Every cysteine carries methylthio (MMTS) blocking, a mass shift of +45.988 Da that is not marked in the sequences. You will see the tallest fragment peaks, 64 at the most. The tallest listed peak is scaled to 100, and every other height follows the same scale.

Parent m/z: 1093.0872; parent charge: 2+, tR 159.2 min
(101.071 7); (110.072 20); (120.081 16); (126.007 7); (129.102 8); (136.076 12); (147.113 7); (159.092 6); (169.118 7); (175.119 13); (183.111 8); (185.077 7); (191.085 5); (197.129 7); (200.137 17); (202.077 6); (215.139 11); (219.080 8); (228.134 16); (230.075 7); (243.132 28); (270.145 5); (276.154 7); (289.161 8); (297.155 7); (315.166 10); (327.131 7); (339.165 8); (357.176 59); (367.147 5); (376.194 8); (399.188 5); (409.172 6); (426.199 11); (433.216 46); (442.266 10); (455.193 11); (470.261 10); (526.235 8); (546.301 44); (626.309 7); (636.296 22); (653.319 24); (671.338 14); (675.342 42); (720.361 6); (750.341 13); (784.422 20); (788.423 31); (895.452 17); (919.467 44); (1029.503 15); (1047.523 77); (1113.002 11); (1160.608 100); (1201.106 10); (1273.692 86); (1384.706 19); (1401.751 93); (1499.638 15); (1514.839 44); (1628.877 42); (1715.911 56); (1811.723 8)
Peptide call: IENLSNLQLLQMLELGSNR
Confidence in the match: 99%
PTMs: none
Calculated monoisotopic mass: 2184.1573 Da
Mass error: +1.2 ppm
Backbone bonds with an ion: 17 of 18
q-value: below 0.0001
Protein: Protein phosphatase 1 regulatory subunit 7 (PPP1R7, A0A8V0ZUQ4)
Residues: 168-186
Neutral mass: 2184.160 Da
Stretches of unproven order: I1-E2
Assigned peaks:
(101.071 7) Imm-Q; (110.072 20) none; (120.081 16) none; (126.007 7) none; (129.102 8) none; (136.076 12) none; (147.113 7) none; (159.092 6) none; (169.118 7) none; (175.119 13) y1; (183.111 8) none; (185.077 7) none; (191.085 5) none; (197.129 7) none; (200.137 17) int NL-CO; (202.077 6) none; (215.139 11) a2; (219.080 8) none; (228.134 16) int NL; (230.075 7) none; (243.132 28) b2; (270.145 5) none; (276.154 7) none; (289.161 8) y2; (297.155 7) int NLS-H2O; (315.166 10) int NLS; (327.131 7) none; (339.165 8) b3-H2O; (357.176 59) b3; (367.147 5) none; (376.194 8) y3; (399.188 5) none; (409.172 6) none; (426.199 11) none; (433.216 46) y4; (442.266 10) a4; (455.193 11) none; (470.261 10) b4; (526.235 8) none; (546.301 44) y5; (626.309 7) none; (636.296 22) none; (653.319 24) b6-H2O; (671.338 14) b6; (675.342 42) y6; (720.361 6) none; (750.341 13) none; (784.422 20) b7; (788.423 31) y7; (895.452 17) b8-NH3; (919.467 44) y8; (1029.503 15) none; (1047.523 77) y9; (1113.002 11) none; (1160.608 100) y10; (1201.106 10) none; (1273.692 86) y11; (1384.706 19) none; (1401.751 93) y12; (1499.638 15) none; (1514.839 44) y13; (1628.877 42) y14; (1715.911 56) y15; (1811.723 8) none

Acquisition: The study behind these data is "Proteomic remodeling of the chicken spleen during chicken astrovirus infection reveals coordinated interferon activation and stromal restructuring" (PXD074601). Species of origin: Gallus gallus. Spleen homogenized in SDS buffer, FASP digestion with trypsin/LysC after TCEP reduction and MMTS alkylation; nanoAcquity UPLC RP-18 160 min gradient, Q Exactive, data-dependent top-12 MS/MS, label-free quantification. Sample conditions: strain: specific-pathogen-free White Leghorn; material: spleen; time: 4 days post-infection. Proteins were proteolysed with trypsin. Spectra were acquired on Q Exactive.